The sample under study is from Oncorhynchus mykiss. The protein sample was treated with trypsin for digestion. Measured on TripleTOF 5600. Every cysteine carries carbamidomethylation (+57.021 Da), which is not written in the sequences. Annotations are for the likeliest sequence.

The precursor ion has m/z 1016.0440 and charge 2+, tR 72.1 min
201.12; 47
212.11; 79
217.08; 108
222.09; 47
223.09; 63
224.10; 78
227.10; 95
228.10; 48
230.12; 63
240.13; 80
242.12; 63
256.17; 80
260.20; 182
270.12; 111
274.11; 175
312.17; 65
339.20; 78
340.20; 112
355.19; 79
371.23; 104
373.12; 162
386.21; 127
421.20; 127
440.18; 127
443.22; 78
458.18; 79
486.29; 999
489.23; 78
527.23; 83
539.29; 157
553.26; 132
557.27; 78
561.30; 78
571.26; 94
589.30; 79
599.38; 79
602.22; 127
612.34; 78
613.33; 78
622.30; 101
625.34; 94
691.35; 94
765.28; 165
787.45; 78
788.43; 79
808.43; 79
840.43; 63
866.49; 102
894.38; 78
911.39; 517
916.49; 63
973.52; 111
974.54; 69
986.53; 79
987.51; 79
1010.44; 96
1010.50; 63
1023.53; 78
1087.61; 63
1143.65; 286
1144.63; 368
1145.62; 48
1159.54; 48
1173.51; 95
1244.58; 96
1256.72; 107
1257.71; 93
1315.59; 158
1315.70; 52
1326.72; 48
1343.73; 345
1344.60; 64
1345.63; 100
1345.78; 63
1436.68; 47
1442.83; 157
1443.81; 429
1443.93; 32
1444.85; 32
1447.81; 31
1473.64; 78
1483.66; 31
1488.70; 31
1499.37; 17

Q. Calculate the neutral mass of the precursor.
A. It comes to 2030.073 Da, via (m/z − 1.00728) × 2.

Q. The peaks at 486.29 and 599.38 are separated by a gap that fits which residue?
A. Observed difference: 113.09. Matching residue: leucine or isoleucine (L/I). Residue mass: 113.08.

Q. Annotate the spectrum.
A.
- 217.08: b2
- 274.11: b3
- 371.23: y3-H2O
- 458.18: b5-H2O
- 486.29: y4
- 571.26: b6-H2O
- 599.38: y5
- 787.45: y7
- 916.49: y8
- 973.52: y9
- 1143.65: y11
- 1256.72: y12
- 1326.72: y13-NH3
- 1343.73: y13
- 1442.83: y14

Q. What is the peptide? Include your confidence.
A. SEGTTIVSIGLGESTLPELK 0.99

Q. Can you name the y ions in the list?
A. y4, y5, y7, y8, y9, y11, y12, y13 and y14.

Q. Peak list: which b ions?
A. b2 and b3.

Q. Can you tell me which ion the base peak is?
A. That peak, m/z 486.29, is y4: the last 4 residues (PELK), charge 1+.

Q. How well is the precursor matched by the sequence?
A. The mass error is -2.4 ppm, as the calculated m/z is 1016.0464.